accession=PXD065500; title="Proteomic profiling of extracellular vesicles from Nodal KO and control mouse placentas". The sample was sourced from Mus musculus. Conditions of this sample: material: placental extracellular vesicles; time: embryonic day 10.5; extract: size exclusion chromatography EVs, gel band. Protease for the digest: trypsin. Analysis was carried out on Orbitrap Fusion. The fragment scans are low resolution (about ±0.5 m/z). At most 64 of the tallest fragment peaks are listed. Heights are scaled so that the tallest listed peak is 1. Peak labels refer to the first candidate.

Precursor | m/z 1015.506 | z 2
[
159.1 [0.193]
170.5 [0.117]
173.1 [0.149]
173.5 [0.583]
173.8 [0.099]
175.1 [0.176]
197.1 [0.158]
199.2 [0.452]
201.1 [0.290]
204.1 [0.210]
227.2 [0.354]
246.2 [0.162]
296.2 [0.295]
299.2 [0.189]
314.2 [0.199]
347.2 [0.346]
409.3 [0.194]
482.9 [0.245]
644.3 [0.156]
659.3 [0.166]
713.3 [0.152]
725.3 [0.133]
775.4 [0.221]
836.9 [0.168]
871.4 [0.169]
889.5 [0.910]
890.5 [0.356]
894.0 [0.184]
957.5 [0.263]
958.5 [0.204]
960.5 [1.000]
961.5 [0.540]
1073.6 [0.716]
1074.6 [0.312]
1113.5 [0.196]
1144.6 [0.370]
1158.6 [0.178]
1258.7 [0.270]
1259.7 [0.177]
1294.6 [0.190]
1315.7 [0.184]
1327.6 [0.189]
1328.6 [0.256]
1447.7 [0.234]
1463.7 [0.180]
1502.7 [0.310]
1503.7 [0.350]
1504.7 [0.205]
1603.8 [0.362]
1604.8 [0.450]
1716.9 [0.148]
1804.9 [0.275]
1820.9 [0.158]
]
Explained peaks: y1 +R at 175.1; y2 +A at 246.2; y3 +T at 347.2; y8 at 775.4; y9 +N[Deamidated] at 890.5; y10 +A at 961.5; y11 +L at 1074.6; y16 at 1603.8; b4-18 at 409.3; a2 at 201.1; y16+i at 1604.8
Proposed peptide: LDPTLSVDDLAN[Deamidated]SGQVGTAR
Estimated confidence: outside chance